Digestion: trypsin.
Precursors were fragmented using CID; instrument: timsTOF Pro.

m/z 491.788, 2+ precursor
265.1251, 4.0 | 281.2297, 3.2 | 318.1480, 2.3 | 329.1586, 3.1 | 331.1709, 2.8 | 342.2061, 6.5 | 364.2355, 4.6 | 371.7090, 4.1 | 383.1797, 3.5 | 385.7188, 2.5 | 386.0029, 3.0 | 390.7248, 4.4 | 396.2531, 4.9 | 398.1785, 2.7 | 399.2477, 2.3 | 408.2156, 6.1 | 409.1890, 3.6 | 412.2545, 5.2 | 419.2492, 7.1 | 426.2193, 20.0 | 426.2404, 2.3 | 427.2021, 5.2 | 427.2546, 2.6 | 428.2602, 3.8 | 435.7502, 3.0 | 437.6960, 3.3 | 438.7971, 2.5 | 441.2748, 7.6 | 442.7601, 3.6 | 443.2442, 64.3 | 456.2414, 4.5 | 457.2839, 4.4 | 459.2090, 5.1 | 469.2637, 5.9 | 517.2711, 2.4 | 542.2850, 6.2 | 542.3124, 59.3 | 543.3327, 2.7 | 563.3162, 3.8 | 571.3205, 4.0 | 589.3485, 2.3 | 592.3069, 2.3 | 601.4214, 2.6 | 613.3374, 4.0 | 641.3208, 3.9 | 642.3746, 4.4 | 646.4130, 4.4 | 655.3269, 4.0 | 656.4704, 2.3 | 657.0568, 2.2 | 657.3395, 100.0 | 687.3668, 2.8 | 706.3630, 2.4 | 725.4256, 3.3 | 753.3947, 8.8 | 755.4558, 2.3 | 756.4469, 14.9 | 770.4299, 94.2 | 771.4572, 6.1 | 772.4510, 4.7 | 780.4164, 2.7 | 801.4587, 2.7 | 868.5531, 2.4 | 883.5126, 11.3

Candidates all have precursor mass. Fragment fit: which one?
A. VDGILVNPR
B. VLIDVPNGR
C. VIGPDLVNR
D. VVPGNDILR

Choice B (VLIDVPNGR).

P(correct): 0.99
Annotated peaks:
mz,ion
329.1586,y3-17
342.2061,internal-LID
385.7188,y7(2+)
426.2193,y4-17
441.2748,b4
443.2442,y4
542.3124,y5
657.3395,y6
753.3947,y7-17
770.4299,y7
883.5126,y8